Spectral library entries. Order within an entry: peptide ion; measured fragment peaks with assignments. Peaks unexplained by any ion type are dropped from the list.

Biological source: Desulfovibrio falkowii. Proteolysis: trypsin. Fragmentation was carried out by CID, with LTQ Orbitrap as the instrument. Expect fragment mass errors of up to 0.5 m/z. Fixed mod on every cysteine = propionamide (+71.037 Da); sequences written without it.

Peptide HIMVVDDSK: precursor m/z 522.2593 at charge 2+
#1 223.13[0.18] = a2
#2 233.93[0.20] = y2
#3 251.05[0.24] = b2
#4 464.03[0.11] = y4
#5 513.34[0.53] = p-H2O++
#6 662.23[0.16] = y6
#7 793.18[1.00] = y7
#8 794.01[0.24] = y7 iso1
#9 810.22[0.30] = b7
#10 811.26[0.09] = b7 iso1
Confidence: 0.90

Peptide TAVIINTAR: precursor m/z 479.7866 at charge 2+
#1 367.19[0.29] = b4-H2O
#2 461.27[1.00] = y4
#3 574.35[0.90] = y5
#4 687.46[0.37] = y6
#5 786.63[0.63] = y7
Confidence: 0.95

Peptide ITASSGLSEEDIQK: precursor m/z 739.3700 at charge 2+
#1 459.95[0.26] = b5
#2 503.32[0.34] = y4
#3 587.81[0.17] = y11-H2O++
#4 630.38[0.51] = b7
#5 632.41[0.59] = y5 or y12++
#6 717.33[0.15] = b8
#7 730.15[1.00] = p-H2O++
#8 846.26[0.17] = b9
#9 848.29[0.64] = y7
#10 961.24[0.19] = y8
#11 1018.38[0.85] = y9
#12 1105.35[0.34] = y10
#13 1185.64[0.15] = b12-H2O
#14 1192.33[0.58] = y11
#15 1263.24[0.69] = y12
#16 1331.38[0.28] = b13
Confidence: 0.99